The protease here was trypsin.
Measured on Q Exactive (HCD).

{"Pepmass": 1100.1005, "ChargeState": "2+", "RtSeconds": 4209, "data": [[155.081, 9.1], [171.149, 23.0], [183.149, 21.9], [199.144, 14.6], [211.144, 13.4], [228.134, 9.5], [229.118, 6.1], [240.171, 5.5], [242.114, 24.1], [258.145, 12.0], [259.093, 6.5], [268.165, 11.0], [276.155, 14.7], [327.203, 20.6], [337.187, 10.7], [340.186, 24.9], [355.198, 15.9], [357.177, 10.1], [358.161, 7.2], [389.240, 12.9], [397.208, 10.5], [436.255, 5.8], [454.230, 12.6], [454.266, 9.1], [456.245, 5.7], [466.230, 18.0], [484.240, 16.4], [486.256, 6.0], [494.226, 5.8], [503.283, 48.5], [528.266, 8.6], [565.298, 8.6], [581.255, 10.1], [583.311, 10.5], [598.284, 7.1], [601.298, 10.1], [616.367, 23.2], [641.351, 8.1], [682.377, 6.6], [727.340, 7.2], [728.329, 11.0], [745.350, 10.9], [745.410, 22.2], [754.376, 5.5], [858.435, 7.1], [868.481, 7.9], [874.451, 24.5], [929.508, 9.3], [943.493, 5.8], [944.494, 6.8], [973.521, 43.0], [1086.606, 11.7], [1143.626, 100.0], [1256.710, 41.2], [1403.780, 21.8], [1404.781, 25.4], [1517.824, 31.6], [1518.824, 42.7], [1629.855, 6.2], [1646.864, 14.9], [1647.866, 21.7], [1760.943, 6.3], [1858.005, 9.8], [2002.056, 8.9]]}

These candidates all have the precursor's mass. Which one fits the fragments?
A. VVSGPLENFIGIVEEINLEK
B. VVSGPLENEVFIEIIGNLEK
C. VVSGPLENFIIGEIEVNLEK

VVSGPLENFIGIVEEINLEK, labeled A.

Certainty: 99%
Matched peaks: internal GP (155.081) | a(2) (171.149) | internal PL-CO (183.149) | b(2) (199.144) | internal PL (211.144) | internal IN (228.134) | internal VE (229.118) | internal SGP (242.114) | y(2)-H2O (258.145) | internal EE (259.093) | b(3)-H2O (268.165) | y(2) (276.155) | internal PLE (340.186) | internal SGPL (355.198) | internal LEN (357.177) | internal VEE (358.161) | y(3) (389.240) | internal GPLE (397.208) | internal PLEN (454.230) | y(4)-NH3 (486.256) | y(4) (503.283) | internal PLENF (601.298) | y(5) (616.367) | b(7) (682.377) | y(6) (745.410) | y(7) (874.451) | b(9) (943.493) | b(9) iso1 (944.494) | y(8) (973.521) | y(9) (1086.606) | y(10) (1143.626) | y(11) (1256.710) | y(12) (1403.780) | y(12) iso1 (1404.781) | y(13) (1517.824) | y(13) iso1 (1518.824) | y(14) (1646.864) | y(14) iso1 (1647.866)